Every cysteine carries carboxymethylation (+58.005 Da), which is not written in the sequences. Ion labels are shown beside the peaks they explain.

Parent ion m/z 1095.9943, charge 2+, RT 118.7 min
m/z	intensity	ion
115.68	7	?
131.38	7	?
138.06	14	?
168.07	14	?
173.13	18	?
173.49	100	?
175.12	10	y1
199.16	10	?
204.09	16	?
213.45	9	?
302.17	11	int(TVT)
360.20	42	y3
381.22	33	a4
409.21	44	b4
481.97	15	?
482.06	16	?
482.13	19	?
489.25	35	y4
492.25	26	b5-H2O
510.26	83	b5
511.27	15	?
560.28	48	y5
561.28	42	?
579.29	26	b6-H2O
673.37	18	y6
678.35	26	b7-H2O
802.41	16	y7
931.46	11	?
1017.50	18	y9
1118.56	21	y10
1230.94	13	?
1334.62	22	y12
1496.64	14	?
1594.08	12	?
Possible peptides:
1. [Gln->pyro-Glu]-QPTVTSVCSETSQELAEGQR (99%)
PTMs: cyclisation to pyroglutamate on the N-terminus; Elemental formula: C88H143N25O38S; Mass error: -0.3 ppm; Intensity explained: 58%; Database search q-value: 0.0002; From protein: PDZ and LIM domain protein 5 (PDLIM5, Q96HC4); Residues: 206-225; Species: Homo sapiens; Measured neutral mass: 2189.974 Da

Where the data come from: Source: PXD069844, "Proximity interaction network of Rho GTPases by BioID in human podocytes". The biological material was derived from Homo sapiens. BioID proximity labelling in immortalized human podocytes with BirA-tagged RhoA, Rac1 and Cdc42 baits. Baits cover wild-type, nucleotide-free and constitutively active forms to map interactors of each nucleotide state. Sample details: material: immortalized podocytes, streptavidin pulldown; treatment: BioID bait Rac1; genotype: wild type. The digestion used trypsin. The instrument in this experiment was Orbitrap Fusion.